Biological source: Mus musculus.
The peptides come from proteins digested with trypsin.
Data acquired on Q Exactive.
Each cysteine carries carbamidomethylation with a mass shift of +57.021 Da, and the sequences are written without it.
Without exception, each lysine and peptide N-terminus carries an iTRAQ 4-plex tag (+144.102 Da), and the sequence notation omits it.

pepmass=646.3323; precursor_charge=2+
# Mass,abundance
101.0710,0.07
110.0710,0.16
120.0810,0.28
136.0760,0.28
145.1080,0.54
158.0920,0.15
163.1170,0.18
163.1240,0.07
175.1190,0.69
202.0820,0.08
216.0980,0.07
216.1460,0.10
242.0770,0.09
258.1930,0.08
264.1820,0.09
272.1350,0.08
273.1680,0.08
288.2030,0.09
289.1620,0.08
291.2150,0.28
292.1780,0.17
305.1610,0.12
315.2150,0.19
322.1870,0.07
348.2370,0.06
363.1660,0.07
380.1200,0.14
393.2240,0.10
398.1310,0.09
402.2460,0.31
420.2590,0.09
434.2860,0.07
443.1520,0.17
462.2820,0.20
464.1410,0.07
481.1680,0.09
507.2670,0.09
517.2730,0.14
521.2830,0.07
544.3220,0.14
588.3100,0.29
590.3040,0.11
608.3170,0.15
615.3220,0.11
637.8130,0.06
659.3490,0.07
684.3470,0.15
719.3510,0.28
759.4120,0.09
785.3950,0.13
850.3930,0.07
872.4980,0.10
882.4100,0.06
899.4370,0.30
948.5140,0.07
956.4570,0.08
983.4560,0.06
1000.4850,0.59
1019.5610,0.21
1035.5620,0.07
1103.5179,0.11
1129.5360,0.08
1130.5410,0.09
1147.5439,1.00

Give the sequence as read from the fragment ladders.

For the precursor at m/z 646.3323 in charge state 2+, the neutral mass is 1290.650 Da.

y ions: C-terminus first, starting mass water plus a proton (19.018):
y1 175.1190: +156.1012 = R
y2 322.1870: +147.0680 = F
y4 521.2830: +199.0960 = a gap that may be A + Q (this step gives no order)
y5 684.3470: +163.0640 = Y
y6 785.3950: +101.0480 = T
y8 1000.4850: +215.0900 = a gap that may be N + T, or Q + S (this step gives no order)
Step from the final y ion to the whole peptide (MH+): 291.17 = F with the terminal +144.10

We read the b series from the N-terminus, starting from a proton (1.007):
b1 292.1780: +291.1707 = F with the terminal +144.10
b2 393.2240: +101.0460 = T
b3 507.2670: +114.0430 = N
b4 608.3170: +101.0500 = T
b6 899.4370: +291.1200 = a gap that may be Q + Y (this step gives no order)
Going from the last b ion to the whole peptide (MH+ minus water): 374.21 = a stretch that the mass alone does not identify

Between the cleavages of b 899.4370 and y 521.2830, by the precursor mass: 128.06 = Q
Between the cleavages of b 899.4370 and y 322.1870, by the precursor mass: 71.04 = A

The spectrum is assigned to FTNTYQAFR, calculated mass 1290.648 Da.

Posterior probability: 99%
Assigned peaks: y1 at 175.1190, y2 at 322.1870, y4 at 521.2830, y5 at 684.3470, y6 at 785.3950, y8 at 1000.4850, b1 at 292.1780, b2 at 393.2240, b3 at 507.2670, b4 at 608.3170, b6 at 899.4370, y1-NH3 at 158.0920, y2-NH3 at 305.1610, y8-NH3 at 983.4560, b4-H2O at 590.3040, b6-NH3 at 882.4100, a1 at 264.1820, precursor-NH3 2+ at 637.8130, internal YQA at 363.1660, immonium Q at 101.0710, immonium F at 120.0810, immonium Y at 136.0760, tag ion at 145.1080